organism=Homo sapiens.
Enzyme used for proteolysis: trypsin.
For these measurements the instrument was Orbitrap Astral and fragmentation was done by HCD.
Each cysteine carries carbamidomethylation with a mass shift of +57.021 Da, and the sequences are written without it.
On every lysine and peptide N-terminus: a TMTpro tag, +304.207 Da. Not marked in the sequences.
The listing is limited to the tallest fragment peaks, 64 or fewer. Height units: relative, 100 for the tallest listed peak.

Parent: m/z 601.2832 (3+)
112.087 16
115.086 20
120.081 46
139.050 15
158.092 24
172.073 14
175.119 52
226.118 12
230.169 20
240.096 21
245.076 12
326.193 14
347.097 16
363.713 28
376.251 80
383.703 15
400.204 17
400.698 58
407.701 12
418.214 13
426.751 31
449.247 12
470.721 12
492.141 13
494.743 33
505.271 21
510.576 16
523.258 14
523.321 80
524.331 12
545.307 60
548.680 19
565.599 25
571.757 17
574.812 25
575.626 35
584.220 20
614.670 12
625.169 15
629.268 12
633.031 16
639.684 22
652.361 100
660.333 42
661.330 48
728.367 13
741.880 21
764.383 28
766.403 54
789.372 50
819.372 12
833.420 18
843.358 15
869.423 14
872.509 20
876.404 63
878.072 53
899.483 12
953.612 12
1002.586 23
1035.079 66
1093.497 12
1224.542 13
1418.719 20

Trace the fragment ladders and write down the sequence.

A precursor at m/z 601.2832 with charge 3+ means a neutral mass of 1800.828 Da.

We read the y series from the C-terminus, starting from water plus a proton (19.018):
y1 175.119: +156.101 = R
y(n) 545.307: +370.188 = a stretch that the mass alone does not identify
y(n) 660.333: +115.026 = D
y(n) 789.372: +129.039 = E
y(n) 876.404: +87.032 = S
Last y ion to whole peptide (MH+): 925.43 = a stretch that the mass alone does not identify

The b ladder begins at 1.007 (a proton) and is read from the N-terminus:
b1 376.251: +375.244 = A with the terminal +304.21
b2 523.321: +147.070 = F
b3 652.361: +129.040 = E
b4 766.403: +114.042 = N

From b 766.403, y 876.404 and the neutral mass: 160.04 = C(+57.02)

Reading, N- to C-terminus: AFENCSED[370.188 Da]R (unresolved stretches are given as masses).

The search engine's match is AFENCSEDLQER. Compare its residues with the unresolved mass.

Gap 370.188 -> LQE (370.185)
The whole peptide comes to 1800.827 Da, against 1800.828 measured.

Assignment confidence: near certain, 99%
Peak identities: {"112.087": "R-NH3 immonium", "120.081": "F immonium", "158.092": "y1-NH3+", "175.119": "y1+", "376.251": "b1+", "492.141": "internal CSED", "523.321": "b2+", "545.307": "y4+", "652.361": "b3+", "660.333": "y5+", "766.403": "b4+", "789.372": "y6+", "876.404": "y7+"}